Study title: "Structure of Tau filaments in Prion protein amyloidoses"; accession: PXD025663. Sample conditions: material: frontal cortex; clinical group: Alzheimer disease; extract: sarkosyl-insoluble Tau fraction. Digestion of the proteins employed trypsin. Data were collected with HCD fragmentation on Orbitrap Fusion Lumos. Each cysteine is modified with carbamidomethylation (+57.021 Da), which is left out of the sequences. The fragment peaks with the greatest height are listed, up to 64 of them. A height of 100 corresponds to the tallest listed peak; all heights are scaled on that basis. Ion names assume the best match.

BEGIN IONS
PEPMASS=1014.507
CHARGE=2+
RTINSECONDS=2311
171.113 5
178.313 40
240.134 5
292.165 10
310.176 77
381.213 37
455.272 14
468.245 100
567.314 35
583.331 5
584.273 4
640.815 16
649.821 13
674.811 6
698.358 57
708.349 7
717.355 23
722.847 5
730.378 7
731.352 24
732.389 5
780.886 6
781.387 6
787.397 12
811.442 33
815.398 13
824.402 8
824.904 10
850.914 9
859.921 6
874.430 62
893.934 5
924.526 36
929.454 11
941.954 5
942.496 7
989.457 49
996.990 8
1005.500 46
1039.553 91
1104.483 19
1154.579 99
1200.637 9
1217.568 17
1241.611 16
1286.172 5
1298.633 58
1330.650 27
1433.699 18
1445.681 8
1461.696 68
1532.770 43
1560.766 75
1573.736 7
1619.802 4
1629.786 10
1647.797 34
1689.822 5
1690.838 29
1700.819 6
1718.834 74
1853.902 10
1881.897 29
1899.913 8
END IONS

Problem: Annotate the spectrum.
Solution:
310.176  y2 +YK
381.213  y3 +A
468.245  y4 +S
567.314  y5 +V
730.378  y6 +Y
787.397  y7 +G
874.430  y8 +S
989.457  y9 +D
1104.483  y10 +D
1217.568  y11 +L
1330.650  y12 +I
1445.681  y13 +D
1573.736  y14 +Q
893.934  y16^2 +GR
929.454  y17^2 +A
171.113  b2 +GI
455.272  b5 +AGR
583.331  b6 +Q
698.358  b7 +D
811.442  b8 +I
924.526  b9 +L
1039.553  b10 +D
1154.579  b11 +D
1241.611  b12 +S
1298.633  b13 +G
649.821  b13^2
1461.696  b14 +Y
731.352  b14^2
1560.766  b15 +V
780.886  b15^2
1647.797  b16 +S
824.402  b16^2
1718.834  b17 +A
859.921  b17^2
1881.897  b18 +Y
292.165  y2-H2O
640.815  b13-H2O^2
1629.786  b16-H2O
815.398  b16-H2O^2
1700.819  b17-H2O
850.914  b17-H2O^2
1433.699  a14
1532.770  a15
1619.802  a16
1690.838  a17
1853.902  a18
1005.500  precursor-H2O^2
781.387  b15^2 isotope
824.904  b16^2 isotope

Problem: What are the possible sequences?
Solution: GIAGRQDILDDSGYVSAYK
Match probability: 0.99
Could also be: -

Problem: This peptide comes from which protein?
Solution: Tubulin polymerization-promoting protein family member 3 (TPPP3, Q9BW30), residues 147 to 165.